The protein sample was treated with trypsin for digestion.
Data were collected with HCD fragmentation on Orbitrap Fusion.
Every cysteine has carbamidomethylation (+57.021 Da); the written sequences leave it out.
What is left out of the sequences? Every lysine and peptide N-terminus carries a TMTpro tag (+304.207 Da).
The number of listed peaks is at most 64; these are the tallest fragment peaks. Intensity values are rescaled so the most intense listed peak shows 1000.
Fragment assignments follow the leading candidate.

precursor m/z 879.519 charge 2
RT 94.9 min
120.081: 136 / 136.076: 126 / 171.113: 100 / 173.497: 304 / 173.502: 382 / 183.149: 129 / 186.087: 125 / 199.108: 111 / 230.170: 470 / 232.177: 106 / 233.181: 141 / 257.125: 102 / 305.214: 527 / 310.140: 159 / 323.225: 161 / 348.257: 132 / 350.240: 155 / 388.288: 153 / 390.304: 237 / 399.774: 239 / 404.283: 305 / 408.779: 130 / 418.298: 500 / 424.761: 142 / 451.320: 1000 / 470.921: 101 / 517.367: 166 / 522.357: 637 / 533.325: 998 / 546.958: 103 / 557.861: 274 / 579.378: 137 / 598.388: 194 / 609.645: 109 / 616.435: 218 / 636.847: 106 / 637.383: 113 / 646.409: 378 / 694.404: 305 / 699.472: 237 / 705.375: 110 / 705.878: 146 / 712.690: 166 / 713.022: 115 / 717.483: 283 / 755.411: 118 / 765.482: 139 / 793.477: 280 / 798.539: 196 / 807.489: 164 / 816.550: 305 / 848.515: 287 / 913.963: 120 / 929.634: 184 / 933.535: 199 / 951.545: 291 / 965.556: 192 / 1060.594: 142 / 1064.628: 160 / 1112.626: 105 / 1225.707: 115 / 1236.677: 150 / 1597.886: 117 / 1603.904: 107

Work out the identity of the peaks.
451.320	y1+ +K
522.357	y2+ +A
637.383	y3+ +D
694.404	y4+ +G
807.489	y5+ +L
965.556	y7+ +SA
1112.626	y8+ +F
1225.707	y9+ +L
418.298	b1+ +L
533.325	b2+ +D
646.409	b3+ +L
793.477	b4+ +F
951.545	b6+ +SA
1064.628	b7+ +L
1236.677	b9+ +GD
933.535	b6-H2O+
390.304	a1+
765.482	a4+
171.113	LG internal
120.081	imm F
305.214	tag ion

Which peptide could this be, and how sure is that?
LDLFSALGDAK
P(correct): 99%

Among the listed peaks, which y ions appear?
y1, y2, y3, y4, y5, y7, y8 and y9.

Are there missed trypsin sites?
No site was missed.

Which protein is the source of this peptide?
Macoilin (Maco1, Q4V7D3), residues 580 to 590.

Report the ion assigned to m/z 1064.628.
m/z 1064.628: b7+, the first 7 residues (LDLFSAL), charge 1+.